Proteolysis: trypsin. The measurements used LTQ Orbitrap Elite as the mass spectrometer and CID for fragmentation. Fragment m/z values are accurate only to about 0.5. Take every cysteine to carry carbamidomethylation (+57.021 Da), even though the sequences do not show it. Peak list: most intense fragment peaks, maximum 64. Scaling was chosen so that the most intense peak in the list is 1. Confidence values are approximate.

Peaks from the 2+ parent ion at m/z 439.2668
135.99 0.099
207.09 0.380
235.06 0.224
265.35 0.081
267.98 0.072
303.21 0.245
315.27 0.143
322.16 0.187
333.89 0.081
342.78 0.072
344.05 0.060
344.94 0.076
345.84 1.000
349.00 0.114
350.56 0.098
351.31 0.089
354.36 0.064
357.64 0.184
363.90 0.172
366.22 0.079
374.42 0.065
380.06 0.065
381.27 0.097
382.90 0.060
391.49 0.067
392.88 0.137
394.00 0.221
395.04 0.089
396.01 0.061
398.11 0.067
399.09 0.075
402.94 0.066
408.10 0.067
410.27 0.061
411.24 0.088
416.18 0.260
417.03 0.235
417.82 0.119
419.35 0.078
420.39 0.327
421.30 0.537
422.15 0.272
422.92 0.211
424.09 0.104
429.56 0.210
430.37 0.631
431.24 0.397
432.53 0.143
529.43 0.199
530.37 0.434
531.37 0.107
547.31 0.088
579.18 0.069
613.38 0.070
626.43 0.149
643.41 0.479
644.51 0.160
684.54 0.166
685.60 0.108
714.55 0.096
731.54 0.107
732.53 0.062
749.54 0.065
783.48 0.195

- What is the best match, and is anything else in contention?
  YANLLRK
Estimated probability: 99%

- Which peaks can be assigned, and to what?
  207.09 = a2+, 235.06 = b2+, 265.35 = y4++, 303.21 = y2+, 322.16 = y5++, 349.00 = b3+, 416.18 = y3+, 430.37 = p-H2O++, 529.43 = y4+, 547.31 = a5+, 626.43 = y5-NH3+, 643.41 = y5+, 644.51 = y5+ 13C, 714.55 = y6+, 731.54 = b6+, 732.53 = b6+ 13C

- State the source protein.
  Cell envelope-related transcriptional attenuator domain-containing protein (TMSFP482_09430, A0A5S9I3T1), residues 303 to 309 (shared; other genes: 5).